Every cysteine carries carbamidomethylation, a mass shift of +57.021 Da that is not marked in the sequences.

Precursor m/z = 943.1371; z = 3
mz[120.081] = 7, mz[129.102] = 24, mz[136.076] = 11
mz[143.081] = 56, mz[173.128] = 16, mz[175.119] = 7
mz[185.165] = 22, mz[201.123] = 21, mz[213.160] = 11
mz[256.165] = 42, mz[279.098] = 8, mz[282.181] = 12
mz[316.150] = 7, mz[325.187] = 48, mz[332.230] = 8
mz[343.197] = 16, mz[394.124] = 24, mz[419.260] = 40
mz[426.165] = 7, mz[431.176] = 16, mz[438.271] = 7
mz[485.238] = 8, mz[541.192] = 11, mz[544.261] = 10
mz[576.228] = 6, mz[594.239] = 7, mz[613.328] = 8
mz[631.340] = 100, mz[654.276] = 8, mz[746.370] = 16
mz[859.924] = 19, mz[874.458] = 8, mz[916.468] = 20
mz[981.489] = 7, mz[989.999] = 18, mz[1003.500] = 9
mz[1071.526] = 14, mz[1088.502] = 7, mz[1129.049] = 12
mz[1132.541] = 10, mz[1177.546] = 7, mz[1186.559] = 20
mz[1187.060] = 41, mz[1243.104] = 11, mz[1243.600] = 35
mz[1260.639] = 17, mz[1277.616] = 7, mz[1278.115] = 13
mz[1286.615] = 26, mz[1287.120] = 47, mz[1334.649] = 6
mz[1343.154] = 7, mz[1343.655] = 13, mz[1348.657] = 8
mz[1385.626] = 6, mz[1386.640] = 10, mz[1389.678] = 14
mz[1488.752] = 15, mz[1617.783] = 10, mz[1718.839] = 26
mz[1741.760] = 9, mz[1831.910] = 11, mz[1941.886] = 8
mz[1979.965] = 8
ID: (+43.01)-VLSLDDYFITEVEKEEKDPDSGKK [99%]
Modifications: carbamylation on the N-terminus | Elemental formula: C124H195N29O46 | Calculated monoisotopic mass: 2826.3811 Da | Intensity explained: 87% | Source protein: YLP motif-containing protein 1 (YLPM1, P49750) | Location: 1868-1891 | Species: Homo sapiens | Observed mass: 2826.389 Da
Assigned peaks: 332.230 [y3], 419.260 [y4], 631.340 [y6], 746.370 [y7], 874.458 [y8], 1003.500 [y9], 1132.541 [y10], 1260.639 [y11], 1389.678 [y12], 1488.752 [y13], 1617.783 [y14], 1718.839 [y15], 859.924 [y15++], 1831.910 [y16], 916.468 [y16++], 989.999 [y17++], 1071.526 [y18++], 1129.049 [y19++], 1186.559 [y20++], 1243.104 [y21++], 1286.615 [y22++], 1343.154 [y23++], 143.081 [b1], 256.165 [b2], 343.197 [b3], 129.102 [y1-H2O], 613.328 [y6-H2O], 1243.600 [y11-NH3], 981.489 [y17-NH3++], 1177.546 [y20-H2O++], 1277.616 [y22-H2O++], 1278.115 [y22-NH3++], 1334.649 [y23-NH3++], 325.187 [b3-H2O], 438.271 [b4-H2O], 173.128 [internal LS-CO], 201.123 [internal LS], 279.098 [internal DY], 316.150 [internal SLD], 394.124 [internal DDY], 426.165 [internal DYF], 431.176 [internal SLDD], 485.238 [internal PDSGK], 541.192 [internal DDYF], 120.081 [imm F], 136.076 [imm Y], 1187.060 [y20++ isotope], 1287.120 [y22++ isotope], 1343.655 [y23++ isotope]

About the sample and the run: Sample species: Homo sapiens. Sample details: clinical group: histologically normal; time: fetal; material: testis; extract: basic reversed-phase peptide fractionation; method: basic reversed-phase fractionation, LTQ Orbitrap Elite; fraction: 06. Proteins were proteolysed with trypsin. Acquired with HCD fragmentation.